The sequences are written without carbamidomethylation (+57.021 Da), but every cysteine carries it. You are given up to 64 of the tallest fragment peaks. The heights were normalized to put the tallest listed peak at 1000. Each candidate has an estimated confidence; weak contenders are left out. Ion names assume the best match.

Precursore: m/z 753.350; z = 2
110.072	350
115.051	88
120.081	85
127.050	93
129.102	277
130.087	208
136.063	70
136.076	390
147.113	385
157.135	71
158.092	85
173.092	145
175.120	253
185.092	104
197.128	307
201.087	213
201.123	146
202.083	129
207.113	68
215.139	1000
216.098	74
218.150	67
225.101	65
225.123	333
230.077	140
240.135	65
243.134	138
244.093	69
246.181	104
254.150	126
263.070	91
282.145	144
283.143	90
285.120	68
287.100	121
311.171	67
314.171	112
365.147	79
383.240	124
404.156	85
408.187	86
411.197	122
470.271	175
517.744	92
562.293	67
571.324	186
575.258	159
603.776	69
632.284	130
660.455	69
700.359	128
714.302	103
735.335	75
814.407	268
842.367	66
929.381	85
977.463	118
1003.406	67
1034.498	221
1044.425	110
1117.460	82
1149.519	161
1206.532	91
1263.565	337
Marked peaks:
y1 +K 147.113
y2 +V 246.181
y3 +H 383.240
y4 +S 470.271
y5 +T 571.324
y6 +E 700.359
y7 +N 814.407
y8 +Y 977.463
y9 +G 1034.498
y9++ 517.744
y10 +N(deam) 1149.519
y10++ 575.258
y11 +G 1206.532
y11++ 603.776
y12 +G 1263.565
y12++ 632.284
b2 +EL 243.134
y1-H2O 129.102
y1-NH3 130.087
b2-H2O 225.123
b3-H2O 282.145
a2 215.139
GG internal 115.051
NE-CO internal 216.098
GGN(deam) internal 230.077
NE internal 244.093
GGN(deam)G internal 287.100
imm(H) 110.072
imm(Y) 136.076
Ranked matches:
#1 ELGGN(deam)GYNETSHVK [secure, 99%]
Molecular formula: C63H96N18O25
Matched intensity: 63%
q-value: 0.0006
Source protein: Calponin-homology (CH) domain-containing protein (fln-1, U4PBJ9)
Location: 2135-2148
Species: Caenorhabditis elegans
Precursor neutral mass: 1504.685 Da

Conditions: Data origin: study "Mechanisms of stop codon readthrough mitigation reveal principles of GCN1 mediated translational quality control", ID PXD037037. The study's record names Caenorhabditis elegans and Homo sapiens. The enzyme used for digestion was trypsin. For these measurements the instrument was Q Exactive HF and fragmentation was done by HCD.